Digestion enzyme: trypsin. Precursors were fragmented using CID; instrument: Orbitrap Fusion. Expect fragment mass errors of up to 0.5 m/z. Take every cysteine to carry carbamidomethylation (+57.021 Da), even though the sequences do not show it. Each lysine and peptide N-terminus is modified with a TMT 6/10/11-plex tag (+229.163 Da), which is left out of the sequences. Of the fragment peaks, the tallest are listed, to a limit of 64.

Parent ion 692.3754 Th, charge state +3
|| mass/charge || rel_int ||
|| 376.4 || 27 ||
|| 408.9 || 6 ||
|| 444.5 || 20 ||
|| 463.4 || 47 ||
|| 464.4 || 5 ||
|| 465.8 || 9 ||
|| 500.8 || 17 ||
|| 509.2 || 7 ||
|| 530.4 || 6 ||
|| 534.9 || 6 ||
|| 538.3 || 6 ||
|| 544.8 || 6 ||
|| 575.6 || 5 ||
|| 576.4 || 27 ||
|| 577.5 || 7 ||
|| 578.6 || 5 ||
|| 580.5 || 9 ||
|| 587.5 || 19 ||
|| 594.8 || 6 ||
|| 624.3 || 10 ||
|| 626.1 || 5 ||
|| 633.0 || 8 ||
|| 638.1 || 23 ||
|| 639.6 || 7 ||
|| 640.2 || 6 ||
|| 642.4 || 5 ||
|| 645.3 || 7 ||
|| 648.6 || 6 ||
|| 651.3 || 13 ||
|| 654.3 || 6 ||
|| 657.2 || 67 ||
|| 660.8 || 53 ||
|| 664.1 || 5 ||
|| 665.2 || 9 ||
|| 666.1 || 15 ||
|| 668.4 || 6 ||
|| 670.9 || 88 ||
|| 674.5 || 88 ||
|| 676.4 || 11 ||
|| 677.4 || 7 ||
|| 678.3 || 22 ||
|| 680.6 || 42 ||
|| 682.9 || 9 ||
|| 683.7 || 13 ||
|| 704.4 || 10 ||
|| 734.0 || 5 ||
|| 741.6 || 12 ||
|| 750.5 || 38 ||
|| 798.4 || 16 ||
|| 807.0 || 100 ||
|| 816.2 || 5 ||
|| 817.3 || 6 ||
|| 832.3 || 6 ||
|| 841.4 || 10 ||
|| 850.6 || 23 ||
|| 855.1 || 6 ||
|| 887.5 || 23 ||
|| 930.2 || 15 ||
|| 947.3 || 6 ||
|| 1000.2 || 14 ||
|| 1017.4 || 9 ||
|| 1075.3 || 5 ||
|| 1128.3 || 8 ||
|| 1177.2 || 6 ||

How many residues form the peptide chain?
16 residues.

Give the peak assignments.
376.4 y1 +K, 463.4 y2 +S, 576.4 y3 +L, 704.4 y4 +Q, 538.3 y7++ +QDQ, 530.4 b4, 645.3 b5 +D, 887.5 b8 +GNA, 444.5 b8++, 500.8 b9++ +L, 750.5 b13++, 807.0 b14++ +L, 850.6 b15++ +S, 798.4 b7-H2O, 741.6 b13-H2O++, 841.4 b15-H2O++, 464.4 y2 13C, 577.5 y3 13C

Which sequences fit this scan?
AAGTDGNALQDQQLSK (confidence 0.99)